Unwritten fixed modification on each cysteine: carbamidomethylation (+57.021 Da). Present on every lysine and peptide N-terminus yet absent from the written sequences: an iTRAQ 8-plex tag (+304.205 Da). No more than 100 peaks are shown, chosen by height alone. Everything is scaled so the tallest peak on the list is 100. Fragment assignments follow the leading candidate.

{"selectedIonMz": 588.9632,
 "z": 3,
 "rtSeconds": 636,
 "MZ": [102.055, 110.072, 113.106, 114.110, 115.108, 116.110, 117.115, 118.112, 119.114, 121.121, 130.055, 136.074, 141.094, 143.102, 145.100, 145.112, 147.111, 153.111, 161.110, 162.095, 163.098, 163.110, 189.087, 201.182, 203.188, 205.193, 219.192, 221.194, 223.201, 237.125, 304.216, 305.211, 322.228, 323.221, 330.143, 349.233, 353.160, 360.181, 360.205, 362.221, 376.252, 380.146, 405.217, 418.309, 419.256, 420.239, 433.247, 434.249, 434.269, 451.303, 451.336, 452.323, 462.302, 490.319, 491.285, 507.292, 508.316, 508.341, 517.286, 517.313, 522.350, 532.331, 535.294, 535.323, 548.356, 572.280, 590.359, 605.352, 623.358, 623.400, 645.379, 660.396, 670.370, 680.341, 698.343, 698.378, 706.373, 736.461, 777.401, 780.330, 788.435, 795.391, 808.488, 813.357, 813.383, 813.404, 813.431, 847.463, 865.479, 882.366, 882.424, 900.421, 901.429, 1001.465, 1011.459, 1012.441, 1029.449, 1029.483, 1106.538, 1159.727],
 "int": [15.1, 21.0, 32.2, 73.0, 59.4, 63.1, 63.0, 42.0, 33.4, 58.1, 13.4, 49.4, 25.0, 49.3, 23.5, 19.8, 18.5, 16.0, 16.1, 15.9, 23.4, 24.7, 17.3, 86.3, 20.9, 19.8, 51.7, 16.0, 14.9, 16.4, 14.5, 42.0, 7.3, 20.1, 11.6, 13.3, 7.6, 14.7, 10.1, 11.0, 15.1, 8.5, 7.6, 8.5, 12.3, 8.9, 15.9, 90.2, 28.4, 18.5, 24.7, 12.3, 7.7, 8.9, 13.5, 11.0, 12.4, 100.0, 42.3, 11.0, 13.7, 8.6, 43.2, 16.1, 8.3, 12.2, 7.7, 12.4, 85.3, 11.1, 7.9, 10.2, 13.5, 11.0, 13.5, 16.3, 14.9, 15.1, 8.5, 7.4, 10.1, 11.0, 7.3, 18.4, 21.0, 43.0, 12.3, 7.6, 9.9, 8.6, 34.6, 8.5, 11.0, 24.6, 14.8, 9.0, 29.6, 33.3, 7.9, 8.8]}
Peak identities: 451.303 y1, 508.341 y2, 623.358 y3, 736.461 y4, 865.479 y5, 433.247 y5++, 434.249 b1, 535.294 b2, 698.378 b3, 813.383 b4, 900.421 b5, 1029.483 b6, 490.319 y2-H2O, 605.352 y3-H2O, 360.205 y4-NH3++, 847.463 y5-H2O, 517.286 b2-H2O, 680.341 b3-H2O, 795.391 b4-H2O, 882.424 b5-H2O, 1011.459 b6-H2O, 507.292 a2, 670.370 a3, 1001.465 a6, 380.146 internal TYD, 102.055 Imm-E, 136.074 Imm-Y, 305.211 tag ion, 113.106 reporter ion, 114.110 reporter ion, 115.108 reporter ion, 116.110 reporter ion, 117.115 reporter ion, 118.112 reporter ion, 119.114 reporter ion, 121.121 reporter ion
Candidates:
  ETYDSELN(deam)GK (0.99)
PTMs: deamidation on N8
Molecular formula: C62[13C]14H121N17[15N]2O28
Precursor error: -20.4 ppm
Explained intensity: 53%
Backbone bonds with an ion: 9 of 9
Protein match: Protein argonaute (Ahy_A07g031552, A0A445C479)
Protein's organism: Arachis hypogaea
Measured neutral mass: 1763.868 Da

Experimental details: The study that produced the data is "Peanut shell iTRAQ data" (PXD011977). The sample comes from Arachis hypogaea. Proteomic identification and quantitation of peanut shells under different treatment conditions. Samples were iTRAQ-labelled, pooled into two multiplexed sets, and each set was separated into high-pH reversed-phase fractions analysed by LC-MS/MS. Sample conditions: run type: fraction series; material: shell; extract: high-pH reversed-phase peptide fraction; itraq channels: mixed treatment conditions. Proteins were proteolysed with trypsin. Which instrument? TripleTOF 5600.